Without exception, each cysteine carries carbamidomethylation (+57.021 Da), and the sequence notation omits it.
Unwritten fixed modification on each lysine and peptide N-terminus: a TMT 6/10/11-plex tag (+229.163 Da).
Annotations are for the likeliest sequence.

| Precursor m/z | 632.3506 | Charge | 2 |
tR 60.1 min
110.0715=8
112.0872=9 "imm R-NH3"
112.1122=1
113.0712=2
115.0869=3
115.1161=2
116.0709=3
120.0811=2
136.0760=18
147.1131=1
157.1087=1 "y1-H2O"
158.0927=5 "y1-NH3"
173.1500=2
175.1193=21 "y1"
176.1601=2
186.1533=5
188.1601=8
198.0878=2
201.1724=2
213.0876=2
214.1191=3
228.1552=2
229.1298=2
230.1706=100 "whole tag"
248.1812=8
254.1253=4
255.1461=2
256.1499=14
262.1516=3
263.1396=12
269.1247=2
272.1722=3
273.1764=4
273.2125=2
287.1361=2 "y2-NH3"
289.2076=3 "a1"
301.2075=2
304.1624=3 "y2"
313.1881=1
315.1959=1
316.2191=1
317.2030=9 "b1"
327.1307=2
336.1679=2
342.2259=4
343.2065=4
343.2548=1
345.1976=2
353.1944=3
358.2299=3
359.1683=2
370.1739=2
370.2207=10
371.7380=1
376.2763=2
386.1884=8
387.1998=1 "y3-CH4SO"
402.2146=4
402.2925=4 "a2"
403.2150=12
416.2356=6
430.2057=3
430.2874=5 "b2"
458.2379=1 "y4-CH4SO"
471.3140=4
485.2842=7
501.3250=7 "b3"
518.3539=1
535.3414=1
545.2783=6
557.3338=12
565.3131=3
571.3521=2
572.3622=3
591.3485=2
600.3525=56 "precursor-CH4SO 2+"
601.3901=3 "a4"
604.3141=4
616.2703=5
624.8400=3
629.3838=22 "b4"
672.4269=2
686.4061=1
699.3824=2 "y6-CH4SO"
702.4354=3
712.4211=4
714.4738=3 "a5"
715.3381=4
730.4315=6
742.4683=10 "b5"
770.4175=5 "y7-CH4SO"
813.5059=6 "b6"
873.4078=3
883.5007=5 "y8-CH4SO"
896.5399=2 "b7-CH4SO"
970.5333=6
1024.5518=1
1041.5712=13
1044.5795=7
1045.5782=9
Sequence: SIAQLAM(ox)ER (99%)
PTMs: oxidation on M7; Chemical formula: C50[13C]4H95N14[15N]O17S; Precursor error: +0.9 ppm; Intensity explained: 47%; Bond coverage: 8 of 8; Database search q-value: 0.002; Species: Drosophila melanogaster; Measured neutral mass: 1262.687 Da

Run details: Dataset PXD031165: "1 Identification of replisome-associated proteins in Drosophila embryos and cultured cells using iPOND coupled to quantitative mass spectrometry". Organism(s): Drosophila melanogaster. Conditions of this sample: extract: iPOND streptavidin pull-down of EdU-labelled nascent chromatin; multiplexed conditions: EdU pulse and thymidine chase replicates. Digestion protease: trypsin. Peptide fragmentation: HCD.